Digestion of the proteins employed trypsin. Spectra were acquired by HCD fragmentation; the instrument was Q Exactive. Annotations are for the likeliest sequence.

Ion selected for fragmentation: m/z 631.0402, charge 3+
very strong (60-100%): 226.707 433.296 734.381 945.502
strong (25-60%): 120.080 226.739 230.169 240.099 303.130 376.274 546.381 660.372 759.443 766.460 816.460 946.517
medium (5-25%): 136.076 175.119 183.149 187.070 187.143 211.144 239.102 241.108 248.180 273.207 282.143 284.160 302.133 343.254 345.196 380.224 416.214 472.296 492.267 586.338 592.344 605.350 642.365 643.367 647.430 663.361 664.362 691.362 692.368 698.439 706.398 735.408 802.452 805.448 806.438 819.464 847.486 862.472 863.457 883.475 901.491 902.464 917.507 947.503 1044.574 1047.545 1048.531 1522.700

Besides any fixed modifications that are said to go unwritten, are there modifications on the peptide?
Yes; a TMT 6/10/11-plex tag on the N-terminus and a TMT 6/10/11-plex tag on K14.

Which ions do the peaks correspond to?
376.274 y(1) | 433.296 y(2) | 546.381 y(3) | 647.430 y(4) | 343.254 b(1) | 472.296 b(2) | 660.372 b(4) | 759.443 b(5) | 816.460 b(6) | 945.502 b(7) | 1044.574 b(8) | 642.365 b(4)-H2O | 917.507 a(7) | 230.169 tag ion | 946.517 b(7) isotope

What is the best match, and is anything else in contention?
#1 [TMT6plex]-IESTVGEVLSTIGK[TMT6plex] (99%)

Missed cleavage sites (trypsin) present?
Missed sites: 0.